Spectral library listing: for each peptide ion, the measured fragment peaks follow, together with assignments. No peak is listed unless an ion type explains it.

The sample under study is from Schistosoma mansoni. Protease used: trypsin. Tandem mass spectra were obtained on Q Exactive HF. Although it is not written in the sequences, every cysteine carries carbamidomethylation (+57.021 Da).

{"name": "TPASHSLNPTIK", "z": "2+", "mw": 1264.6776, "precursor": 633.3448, "msms": [[110.071, 42, "immonium H"], [130.086, 31, "y1-NH3"], [147.113, 64, "y1"], [171.112, 60, "a2"], [199.107, 37, "b2"], [270.144, 30, "b3"], [458.296, 49, "y4"], [772.457, 100, "y7"], [808.394, 96, "b8"], [909.512, 62, "y8"]]}
Confidence in the match: 99%